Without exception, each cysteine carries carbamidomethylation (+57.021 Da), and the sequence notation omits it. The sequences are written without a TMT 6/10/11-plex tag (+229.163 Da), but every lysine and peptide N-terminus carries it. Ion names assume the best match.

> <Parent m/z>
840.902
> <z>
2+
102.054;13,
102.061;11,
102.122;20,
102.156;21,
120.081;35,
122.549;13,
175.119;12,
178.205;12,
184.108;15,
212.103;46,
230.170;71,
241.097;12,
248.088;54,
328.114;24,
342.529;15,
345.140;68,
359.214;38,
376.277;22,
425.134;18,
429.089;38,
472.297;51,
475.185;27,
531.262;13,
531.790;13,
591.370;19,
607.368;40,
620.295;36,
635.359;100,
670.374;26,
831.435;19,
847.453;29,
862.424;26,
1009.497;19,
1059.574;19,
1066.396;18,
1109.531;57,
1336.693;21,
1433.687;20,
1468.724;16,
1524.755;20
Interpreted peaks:
* 248.088 = y2 +ND
* 345.140 = y3 +P
* 359.214 = b1 +E
* 472.297 = b2 +L
* 635.359 = b3 +Y
* 847.453 = b5 +PD
* 1109.531 = b7 +FD
* 328.114 = y3-NH3
* 607.368 = a3
* 184.108 = int NP-CO
* 212.103 = int NP
* 475.185 = int PDFD
* 102.054 = imm. E
* 120.081 = imm. F
* 230.170 = whole tag
Candidates, best first:
  ELYPDFDLNPND, 99%
Mods: only the fixed ones; Molecular formula: C73[13C]4H110N15[15N]O26; Share of listed intensity explained: 58%; Cleavages seen: 7 of 11; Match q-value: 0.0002; Neutral mass: 1679.789 Da; Residues the ladder does not order: P4-D5, F6-D7, L8-N9, N11-D12

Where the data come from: The sample material stems from Rattus norvegicus. The sample: strain: INS-1E; material: cell lysate; medium: Krebs-Ringer bicarbonate HEPES buffer; multiplexed conditions: high glucose 16.7 mM and low glucose 2.5 mM at 5, 30 and 60 min. Proteins were cut into peptides with trypsin. Run on LTQ Orbitrap Elite.